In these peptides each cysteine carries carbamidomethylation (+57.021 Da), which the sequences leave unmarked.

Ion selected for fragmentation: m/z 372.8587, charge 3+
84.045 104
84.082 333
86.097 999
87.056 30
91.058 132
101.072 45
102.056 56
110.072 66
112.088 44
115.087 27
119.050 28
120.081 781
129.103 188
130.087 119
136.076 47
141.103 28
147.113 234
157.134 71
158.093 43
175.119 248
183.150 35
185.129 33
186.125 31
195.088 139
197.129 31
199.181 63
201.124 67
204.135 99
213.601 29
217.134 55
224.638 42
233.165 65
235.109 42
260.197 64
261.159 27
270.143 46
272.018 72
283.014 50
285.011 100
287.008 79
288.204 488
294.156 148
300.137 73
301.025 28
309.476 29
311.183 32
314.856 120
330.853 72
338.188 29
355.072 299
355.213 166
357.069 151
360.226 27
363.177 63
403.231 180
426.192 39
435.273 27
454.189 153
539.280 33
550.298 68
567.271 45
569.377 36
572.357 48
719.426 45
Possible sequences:
1. GHVCIFDIR (0.99)
Formula: C49H77N15O13S
Error: -0.3 ppm
Explained intensity: 50%
Bond coverage: 7 of 8
Protein match: DmX-like protein 2 (DMXL2, Q8TDJ6)
Protein positions: 2922-2930
Observed mass: 1115.554 Da
Annotation:
  86.097 L/I immonium
  110.072 H immonium
  112.088 R-NH3 immonium
  120.081 F immonium
  158.093 y1-NH3
  175.119 y1
  195.088 b2
  233.165 internal IF-CO
  261.159 internal IF
  288.204 y2
  294.156 b3
  403.231 y3
  426.192 a4
  454.189 b4
  539.280 a5
  550.298 y4
  567.271 b5

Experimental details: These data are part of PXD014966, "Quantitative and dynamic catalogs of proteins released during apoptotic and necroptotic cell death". Source species: Homo sapiens. Conditions of this sample: time: 7 h; method: label-free. Digested with trypsin. Fragmentation type: HCD.